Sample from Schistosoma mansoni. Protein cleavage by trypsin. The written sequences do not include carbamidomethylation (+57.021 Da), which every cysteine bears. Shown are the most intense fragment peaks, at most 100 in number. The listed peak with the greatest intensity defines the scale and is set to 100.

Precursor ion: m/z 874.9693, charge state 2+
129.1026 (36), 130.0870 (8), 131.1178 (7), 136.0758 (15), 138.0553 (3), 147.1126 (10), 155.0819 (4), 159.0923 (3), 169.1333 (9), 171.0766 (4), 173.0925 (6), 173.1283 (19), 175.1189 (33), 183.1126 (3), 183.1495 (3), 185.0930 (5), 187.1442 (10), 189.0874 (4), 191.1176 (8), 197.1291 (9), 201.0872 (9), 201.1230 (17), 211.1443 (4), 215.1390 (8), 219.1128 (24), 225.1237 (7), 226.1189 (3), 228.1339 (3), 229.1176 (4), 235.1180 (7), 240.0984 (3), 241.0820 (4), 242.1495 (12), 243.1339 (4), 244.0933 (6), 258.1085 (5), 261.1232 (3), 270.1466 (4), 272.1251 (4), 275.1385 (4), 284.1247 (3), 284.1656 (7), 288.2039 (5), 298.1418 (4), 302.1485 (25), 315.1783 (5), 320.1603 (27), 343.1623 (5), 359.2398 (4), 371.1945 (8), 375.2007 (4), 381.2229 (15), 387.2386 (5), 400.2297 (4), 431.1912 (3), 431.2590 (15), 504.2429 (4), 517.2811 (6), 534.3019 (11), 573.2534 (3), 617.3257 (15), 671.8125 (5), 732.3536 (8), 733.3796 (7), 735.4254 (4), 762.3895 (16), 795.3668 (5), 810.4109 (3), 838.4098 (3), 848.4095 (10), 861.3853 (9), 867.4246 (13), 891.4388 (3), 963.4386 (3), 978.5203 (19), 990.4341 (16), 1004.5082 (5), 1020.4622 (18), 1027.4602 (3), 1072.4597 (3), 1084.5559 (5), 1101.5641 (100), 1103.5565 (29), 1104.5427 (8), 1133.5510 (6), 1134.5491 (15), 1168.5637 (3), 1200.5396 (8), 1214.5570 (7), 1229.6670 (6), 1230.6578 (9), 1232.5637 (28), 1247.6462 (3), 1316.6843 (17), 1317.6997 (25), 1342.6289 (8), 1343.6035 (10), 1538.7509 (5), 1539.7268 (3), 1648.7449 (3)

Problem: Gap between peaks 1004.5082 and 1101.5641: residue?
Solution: It works out to 97.0559, which fits proline (P) (residue mass 97.0528).

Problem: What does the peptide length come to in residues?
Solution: Residue count: 15.

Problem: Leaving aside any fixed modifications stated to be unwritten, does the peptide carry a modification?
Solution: No.

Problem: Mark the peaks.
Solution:
136.0758,imm(Y)
175.1189,y1
191.1176,a2
219.1128,b2
302.1485,b3-H2O
320.1603,b3
517.2811,y4-NH3
534.3019,y4
762.3895,y6
891.4388,y7
1004.5082,y8
1084.5559,b10-NH3
1101.5641,y9
1229.6670,y10
1316.6843,y11

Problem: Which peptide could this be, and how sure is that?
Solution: FATISKPLENNPYVR
Probability correct: 99%
Alternatives: -
Likely co-fragmented peptide: STVDQQIDTVPVSSSDVGAQTEPHK [z=3] - y1 147.1126, b2 189.0874, y3 381.2229, y7 810.4109, y11 1168.5637, y13 1342.6289, y15 1538.7509